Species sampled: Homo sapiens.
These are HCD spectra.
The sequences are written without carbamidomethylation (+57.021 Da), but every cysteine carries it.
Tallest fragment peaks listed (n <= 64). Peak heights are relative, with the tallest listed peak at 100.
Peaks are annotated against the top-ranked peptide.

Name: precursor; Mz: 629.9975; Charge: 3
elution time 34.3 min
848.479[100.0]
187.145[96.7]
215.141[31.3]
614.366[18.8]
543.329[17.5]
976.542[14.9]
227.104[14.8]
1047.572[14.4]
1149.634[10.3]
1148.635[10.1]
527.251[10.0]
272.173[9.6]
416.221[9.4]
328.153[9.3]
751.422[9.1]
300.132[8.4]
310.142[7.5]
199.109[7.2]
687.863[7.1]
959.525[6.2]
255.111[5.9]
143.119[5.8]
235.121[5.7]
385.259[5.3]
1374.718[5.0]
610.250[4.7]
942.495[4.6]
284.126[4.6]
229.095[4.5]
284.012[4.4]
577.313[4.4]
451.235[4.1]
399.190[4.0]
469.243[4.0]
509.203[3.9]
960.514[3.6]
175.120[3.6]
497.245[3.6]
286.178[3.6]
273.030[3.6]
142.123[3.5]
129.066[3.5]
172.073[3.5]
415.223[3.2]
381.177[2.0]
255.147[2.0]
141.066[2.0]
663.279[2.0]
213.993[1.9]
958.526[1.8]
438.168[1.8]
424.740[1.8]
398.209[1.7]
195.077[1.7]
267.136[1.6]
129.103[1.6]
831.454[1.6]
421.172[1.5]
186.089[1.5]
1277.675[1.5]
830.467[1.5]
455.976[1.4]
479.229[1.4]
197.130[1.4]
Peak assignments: 129.066 internal AG, 172.073 internal GN, 175.120 y1, 186.089 internal AGG, 187.145 a2, 197.130 b2-H2O, 199.109 internal PE-CO, 215.141 b2, 227.104 internal PE, 229.095 internal GGN, 235.121 internal PH, 255.147 y2-NH3, 272.173 y2, 286.178 b3, 300.132 internal AGGN, 310.142 internal PET-H2O, 328.153 internal PET, 385.259 y3, 398.209 internal TAQP, 399.190 internal PETA, 424.740 y8^2, 497.245 b6-NH3, 527.251 internal PETAQ, 543.329 y5, 577.313 internal PHAGTL, 614.366 y6, 687.863 y13^2, 751.422 y7, 830.467 y8-H2O, 831.454 y8-NH3, 848.479 y8, 958.526 y9-H2O, 976.542 y9, 1047.572 y10, 1148.635 y11, 1149.634 y11 isotope, 1277.675 y12, 1374.718 y13
Peptide call: TLAGGNPETAQPHAGTLPR (99%)
Molecular formula: C80H130N26O27
Matched intensity: 84%
Backbone bonds with an ion: 14 of 18
From protein: Rho GTPase-activating protein 17 (ARHGAP17, Q68EM7)
Species: Homo sapiens
Measured neutral mass: 1886.971 Da